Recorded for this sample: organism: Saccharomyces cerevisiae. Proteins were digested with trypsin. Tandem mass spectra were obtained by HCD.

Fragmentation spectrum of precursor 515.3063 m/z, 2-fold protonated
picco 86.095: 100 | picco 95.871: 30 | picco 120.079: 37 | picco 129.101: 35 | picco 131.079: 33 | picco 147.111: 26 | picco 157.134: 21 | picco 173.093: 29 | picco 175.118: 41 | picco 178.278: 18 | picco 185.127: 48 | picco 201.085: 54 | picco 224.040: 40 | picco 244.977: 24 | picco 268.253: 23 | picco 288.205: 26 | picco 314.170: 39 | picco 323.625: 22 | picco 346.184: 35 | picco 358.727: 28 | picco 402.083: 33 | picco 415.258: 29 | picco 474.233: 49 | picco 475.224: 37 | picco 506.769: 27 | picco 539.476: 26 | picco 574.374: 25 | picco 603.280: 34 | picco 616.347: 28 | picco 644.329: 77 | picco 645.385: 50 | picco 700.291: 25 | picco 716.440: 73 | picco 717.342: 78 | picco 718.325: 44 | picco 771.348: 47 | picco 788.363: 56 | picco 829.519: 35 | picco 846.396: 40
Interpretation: AELAAASLKR
Certainty: highly likely
Mods: none
Bonds covered: 4 of 9
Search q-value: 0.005
Peak labels: L/I immonium (86.095) | y7 (716.440) | b2 (201.085) | y1 (175.118) | b3 (314.170) | y8 (829.519) | a2 (173.093) | y8++ (415.258) | y7++ (358.727) | y5 (574.374)